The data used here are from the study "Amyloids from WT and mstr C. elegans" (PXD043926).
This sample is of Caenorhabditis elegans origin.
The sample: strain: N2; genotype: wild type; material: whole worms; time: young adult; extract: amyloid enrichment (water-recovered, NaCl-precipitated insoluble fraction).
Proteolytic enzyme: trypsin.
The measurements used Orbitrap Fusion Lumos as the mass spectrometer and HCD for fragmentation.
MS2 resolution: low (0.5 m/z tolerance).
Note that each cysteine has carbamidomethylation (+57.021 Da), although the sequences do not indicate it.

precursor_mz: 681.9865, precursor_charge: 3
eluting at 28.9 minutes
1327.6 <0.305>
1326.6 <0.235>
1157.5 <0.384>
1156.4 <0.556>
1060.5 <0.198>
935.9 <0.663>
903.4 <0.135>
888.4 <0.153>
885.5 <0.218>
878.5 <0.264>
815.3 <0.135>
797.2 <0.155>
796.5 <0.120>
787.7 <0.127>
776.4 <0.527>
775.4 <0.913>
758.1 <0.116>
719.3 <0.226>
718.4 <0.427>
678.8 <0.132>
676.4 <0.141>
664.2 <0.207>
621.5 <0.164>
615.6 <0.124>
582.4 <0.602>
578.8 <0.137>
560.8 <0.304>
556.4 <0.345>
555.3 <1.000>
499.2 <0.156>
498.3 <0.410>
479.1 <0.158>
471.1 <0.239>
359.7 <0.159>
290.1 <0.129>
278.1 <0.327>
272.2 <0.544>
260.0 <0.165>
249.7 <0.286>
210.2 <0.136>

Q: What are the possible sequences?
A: SSDYERFVGDLGYGPEPR, 0.99

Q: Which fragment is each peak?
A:
555.3: y(5)
775.4: y(7)
935.9: y(16)^2 or b(17)^2
582.4: b(5)
272.2: y(2)
776.4: y(7) isotope
718.4: y(6)
498.3: y(4)
556.4: y(5) isotope
278.1: y(5)^2
249.7: y(4)^2
1326.6: b(12)
719.3: y(6) isotope
885.5: b(7)
664.2: b(12)^2
1060.5: y(10)
359.7: y(6)^2
499.2: y(4) isotope
888.4: y(8)
676.4: precursor-H2O^3
578.8: b(10)^2
290.1: b(3)
787.7: y(14)-H2O^2
796.5: y(14)^2

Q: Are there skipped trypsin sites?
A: 1 left uncut: after R6.

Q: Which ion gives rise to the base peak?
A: m/z 555.3, ion y(5), the last 5 residues (GPEPR), charge 1+.